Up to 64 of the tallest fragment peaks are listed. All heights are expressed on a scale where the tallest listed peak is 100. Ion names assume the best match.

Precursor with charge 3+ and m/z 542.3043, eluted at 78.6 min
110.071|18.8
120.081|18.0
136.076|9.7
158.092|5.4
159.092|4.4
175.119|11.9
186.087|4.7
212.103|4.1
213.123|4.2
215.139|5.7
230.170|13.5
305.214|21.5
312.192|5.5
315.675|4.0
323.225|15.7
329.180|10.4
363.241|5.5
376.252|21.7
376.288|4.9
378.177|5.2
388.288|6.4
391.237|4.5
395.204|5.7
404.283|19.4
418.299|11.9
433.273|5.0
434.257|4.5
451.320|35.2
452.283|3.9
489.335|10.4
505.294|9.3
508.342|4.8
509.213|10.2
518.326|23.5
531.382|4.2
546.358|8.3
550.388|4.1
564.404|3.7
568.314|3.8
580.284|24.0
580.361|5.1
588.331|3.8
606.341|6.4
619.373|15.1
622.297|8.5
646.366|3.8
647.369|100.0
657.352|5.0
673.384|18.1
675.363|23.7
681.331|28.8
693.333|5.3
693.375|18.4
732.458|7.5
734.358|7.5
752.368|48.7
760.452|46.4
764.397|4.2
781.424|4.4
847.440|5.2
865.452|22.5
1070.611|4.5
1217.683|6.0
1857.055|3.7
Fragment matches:
175.119: y1
395.204: y3
580.284: y5
681.331: y6
752.368: y7
865.452: y8
404.283: b1
518.326: b2
647.369: b3
760.452: b4
158.092: y1-NH3
378.177: y3-NH3
734.358: y7-H2O
847.440: y8-H2O
376.288: a1
619.373: a3
732.458: a4
186.087: internal GQ
136.076: imm Y
305.214: whole tag
Candidates:
  (+304.21)-VNELIATGQYGR - confident
Formula: C65[13C]7H118N18[15N]2O22
Theoretical neutral mass: 1623.8905 Da
Mass error: +0.3 ppm
Matched intensity: 52%
Bond coverage: 9 of 11
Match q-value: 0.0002
Residues the ladder does not order: G8-Q9, Y10-G11

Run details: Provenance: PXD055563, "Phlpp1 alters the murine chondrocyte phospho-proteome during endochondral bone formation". Sample from Mus musculus. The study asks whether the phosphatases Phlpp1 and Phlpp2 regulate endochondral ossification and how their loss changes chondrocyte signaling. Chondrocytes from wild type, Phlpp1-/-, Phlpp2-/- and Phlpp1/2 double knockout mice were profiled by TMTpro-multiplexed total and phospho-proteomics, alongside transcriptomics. Recorded for this sample: material: chondrocytes; extract: total protein (unenriched); fraction: 07. Proteolysis: trypsin. What were the spectra measured on? Orbitrap Fusion Lumos.